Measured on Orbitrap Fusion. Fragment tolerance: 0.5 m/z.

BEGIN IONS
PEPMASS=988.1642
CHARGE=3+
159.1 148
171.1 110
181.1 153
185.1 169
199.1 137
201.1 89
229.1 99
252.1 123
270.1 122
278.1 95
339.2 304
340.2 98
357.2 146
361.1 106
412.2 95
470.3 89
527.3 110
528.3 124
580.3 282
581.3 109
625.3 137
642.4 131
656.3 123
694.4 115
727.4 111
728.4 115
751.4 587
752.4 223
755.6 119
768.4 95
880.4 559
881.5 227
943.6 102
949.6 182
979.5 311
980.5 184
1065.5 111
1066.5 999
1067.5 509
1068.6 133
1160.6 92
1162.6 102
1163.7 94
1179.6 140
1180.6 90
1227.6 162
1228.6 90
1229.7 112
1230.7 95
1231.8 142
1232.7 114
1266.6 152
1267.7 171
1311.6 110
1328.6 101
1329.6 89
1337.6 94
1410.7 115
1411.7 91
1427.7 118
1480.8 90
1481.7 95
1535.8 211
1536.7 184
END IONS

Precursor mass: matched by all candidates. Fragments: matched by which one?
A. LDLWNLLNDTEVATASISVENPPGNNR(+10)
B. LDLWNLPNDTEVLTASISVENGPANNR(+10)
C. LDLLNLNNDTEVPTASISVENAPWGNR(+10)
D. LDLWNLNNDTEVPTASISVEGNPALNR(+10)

It is D, LDLWNLNNDTEVPTASISVEGNPALNR(+10).

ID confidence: almost certain
Matched peaks: 159.1 imm. W | 185.1 y(1) | 201.1 a(2) | 229.1 b(2) | 412.2 y(3) | 528.3 b(4) | 580.3 y(5) | 581.3 y(5) M+1 | 625.3 b(5)-NH3 | 642.4 b(5) | 694.4 y(6) | 727.4 a(6) | 751.4 y(7) | 752.4 y(7) M+1 | 768.4 y(15)^2 | 880.4 y(8) | 881.5 y(8) M+1 | 979.5 y(9) | 980.5 y(9) M+1 | 1066.5 y(10) | 1067.5 y(10) M+1 | 1162.6 y(11)-NH3 | 1163.7 y(11)-NH3 M+1 | 1179.6 y(11) | 1180.6 y(11) M+1 | 1231.8 b(23)-H2O^2 | 1266.6 y(12) | 1311.6 b(11)-NH3 or y(24)^2 | 1328.6 b(11) | 1329.6 b(11) M+1 | 1337.6 y(13) | 1427.7 b(12) | 1535.8 y(15) | 1536.7 y(15) M+1